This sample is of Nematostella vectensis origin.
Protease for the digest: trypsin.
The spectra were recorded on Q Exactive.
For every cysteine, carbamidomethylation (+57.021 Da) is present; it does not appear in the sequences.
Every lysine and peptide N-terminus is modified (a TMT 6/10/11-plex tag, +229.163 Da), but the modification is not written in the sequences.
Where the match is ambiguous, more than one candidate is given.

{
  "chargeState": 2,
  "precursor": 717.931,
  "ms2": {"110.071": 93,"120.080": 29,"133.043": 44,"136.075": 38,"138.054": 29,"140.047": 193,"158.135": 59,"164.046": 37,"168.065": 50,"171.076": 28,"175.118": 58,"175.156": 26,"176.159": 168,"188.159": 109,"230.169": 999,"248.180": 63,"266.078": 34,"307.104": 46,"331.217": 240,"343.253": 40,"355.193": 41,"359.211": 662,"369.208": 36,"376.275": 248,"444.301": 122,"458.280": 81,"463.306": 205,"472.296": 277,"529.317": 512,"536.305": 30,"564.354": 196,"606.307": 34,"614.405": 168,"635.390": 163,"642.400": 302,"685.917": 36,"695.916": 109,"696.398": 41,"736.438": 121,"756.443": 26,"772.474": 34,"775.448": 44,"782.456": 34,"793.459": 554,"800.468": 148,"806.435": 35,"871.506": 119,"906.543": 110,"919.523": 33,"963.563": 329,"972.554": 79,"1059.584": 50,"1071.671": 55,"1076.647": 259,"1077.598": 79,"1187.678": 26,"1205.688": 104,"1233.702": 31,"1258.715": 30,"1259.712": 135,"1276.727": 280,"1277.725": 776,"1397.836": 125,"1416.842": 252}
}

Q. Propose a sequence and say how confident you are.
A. {"ELGIGTATSK": 0.99}

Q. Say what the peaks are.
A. {"whole tag": 230.169, "b1": 359.211, "y6": 793.459, "b3": 529.317, "y8": 963.563, "b4": 642.400, "b2": 472.296, "y9": 1076.647, "y1": 376.275, "a1": 331.217, "y2": 463.306, "y3": 564.354, "a4": 614.405, "y4": 635.390, "b6": 800.468, "a2": 444.301, "y5": 736.438, "b7": 871.506, "y7": 906.543, "b8": 972.554, "b9": 1059.584, "y6-18": 775.448, "b6-18": 782.456, "a6": 772.474}

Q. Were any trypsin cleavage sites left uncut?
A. No, none.

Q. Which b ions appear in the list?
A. b1, b2, b3, b4, b6, b7, b8 and b9.

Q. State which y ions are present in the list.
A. y1, y2, y3, y4, y5, y6, y7, y8 and y9.

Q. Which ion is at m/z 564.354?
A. mz=564.354; ion=y3; description=the last 3 residues (TSK), charge 1+